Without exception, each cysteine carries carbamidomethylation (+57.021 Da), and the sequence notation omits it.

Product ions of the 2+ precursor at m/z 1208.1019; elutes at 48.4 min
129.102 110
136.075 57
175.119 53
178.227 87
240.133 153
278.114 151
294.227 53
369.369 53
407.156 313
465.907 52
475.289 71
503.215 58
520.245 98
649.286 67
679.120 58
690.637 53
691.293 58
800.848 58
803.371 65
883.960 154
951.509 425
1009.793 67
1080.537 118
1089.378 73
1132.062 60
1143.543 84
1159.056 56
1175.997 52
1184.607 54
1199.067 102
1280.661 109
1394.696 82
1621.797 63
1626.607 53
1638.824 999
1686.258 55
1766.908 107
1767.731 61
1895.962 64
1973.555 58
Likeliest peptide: YNELEKPFNSIEPLFQYQR - 99%
PTMs: none; Formula: C112H163N27O33; Calculated monoisotopic mass: 2414.1907 Da; Precursor mass error: -0.6 ppm; Intensity explained: 64%; Bonds covered: 10 of 18; Observed mass: 2414.189 Da; Order not shown by the fragments: Y1-N2, P7-F8, S10-I11, P13-Q18
Annotated peaks:
175.119: y1
951.509: y7
1080.537: y8
1280.661: y10
1394.696: y11
1638.824: y13
1766.908: y14
883.960: y14^2
1895.962: y15
278.114: b2
407.156: b3
520.245: b4
649.286: b5
1621.797: y13-NH3
503.215: b4-NH3
136.075: imm. Y

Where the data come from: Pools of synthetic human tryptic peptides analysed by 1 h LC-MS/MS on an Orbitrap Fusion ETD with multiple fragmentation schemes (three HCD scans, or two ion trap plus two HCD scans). Experimental condition: run type: standard. The peptide ions were fragmented by HCD. Origin: chemical peptide synthesis.